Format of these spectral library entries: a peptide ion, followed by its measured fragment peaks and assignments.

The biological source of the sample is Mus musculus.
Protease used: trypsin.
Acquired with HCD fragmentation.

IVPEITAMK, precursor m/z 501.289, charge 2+
70.066 37 Imm-P
72.081 19 Imm-V
84.045 3 Imm-E-H2O
84.081 8 Imm-K-NH3
86.097 39 Imm-L/I
101.071 3
104.053 8 Imm-M
110.072 3
120.081 100
129.102 27 y1-H2O
130.086 4 y1-NH3
143.118 5
147.113 12 y1
173.129 46
175.119 6
177.102 6
185.092 3
185.165 33 a2
199.108 5
201.124 7
205.097 6
208.026 13
213.160 9 b2
219.149 42
227.102 8
229.130 6
235.075 3
247.144 8
303.290 5
332.128 3
333.213 3
340.187 3 internal PEI
367.701 6
378.230 5
394.719 3
395.212 39 y7^2
412.894 4
413.230 3
434.228 10
434.562 7
450.238 5 y4
457.252 26
485.277 3
494.262 3
512.273 3 internal PEITA
546.224 3
558.794 4
563.324 9 y5
570.314 8
585.347 4
602.312 9
606.309 5
607.314 6
618.839 11
637.340 8
650.836 5
651.339 6
692.366 6 y6
734.398 6
753.378 10
754.381 27
755.454 4
789.418 18 y7
870.481 3 y8-H2O
Reliability: 99%

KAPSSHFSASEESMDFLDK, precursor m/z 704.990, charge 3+
143.118 10
147.113 21 y1
155.118 12
159.092 18
173.092 13
175.119 10
178.224 18
183.113 12 b2-NH3
200.139 22 b2
201.123 10
216.098 44
258.160 13
262.139 30 y2
286.155 28
288.203 13
290.664 9
304.132 17
304.662 20 b6^2
375.223 21 y3
378.195 9 b7^2
385.223 10
402.177 100
409.183 12 internal PSSH
412.705 9 b8-H2O^2
418.230 22
421.711 21 b8^2
448.225 13 b9-H2O^2
473.251 18
490.267 13
501.246 90
522.292 26 y4
556.256 20 b11-H2O^2
565.267 12 b11^2
572.321 12
600.313 37
608.316 23 b6
637.320 16 y5
683.270 9
687.331 77
696.316 9
696.777 9
699.318 12 p-NH3^3
714.320 12
744.377 29
768.358 9 y6
778.373 10
796.336 11 b15^2
855.393 39 y7
865.408 37
930.392 12
948.411 22 y17-H2O^2
957.413 77 y17^2
957.915 99 y17^2 isotope
984.433 42 y8
992.934 27 y18^2
994.445 34
1107.534 23
1113.473 20 y9
1160.634 12
1200.508 38 y10
1271.542 23 y11
1300.630 9
1358.577 46 y12
1505.640 18 y13
Reliability: 99%

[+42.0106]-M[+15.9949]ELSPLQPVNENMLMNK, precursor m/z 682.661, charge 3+
98.060 24
101.071 28 Imm-Q
102.055 5 Imm-E
120.081 41
129.102 19 y1-H2O
136.075 19
147.112 5 y1
159.091 6
162.058 7 a1
169.133 21
175.118 14
183.150 24
185.092 5
190.053 100 b1
197.128 11
199.180 5
201.123 6
211.143 12
214.154 5
215.139 5
217.082 7
228.170 5
235.093 16
243.133 7
244.128 5 y2-NH3
255.097 5 b2-CH4SO
256.165 5
261.156 16 y2
263.087 7
280.164 5 internal LSP-H2O
284.159 12
292.128 5
298.175 6 internal LSP
303.299 47
311.170 5 internal PVN
312.155 5
315.201 6
319.095 28 b2
339.203 38 internal PLQ
392.196 12 y3
413.202 19
426.234 11 internal SPLQ
432.178 12 b3
501.200 7 b4-H2O
505.279 5 y4
519.211 17 b4
523.260 6
545.807 11
546.308 11
595.288 7 y10^2
668.269 5
685.299 5 internal PVNENM
725.318 17
744.009 4
818.414 5
838.403 19
879.406 5 y7
951.494 5
965.486 6
993.448 24 y8
1080.527 12
1090.607 17
1092.515 4 y9
1189.567 54 y10
Reliability: 99%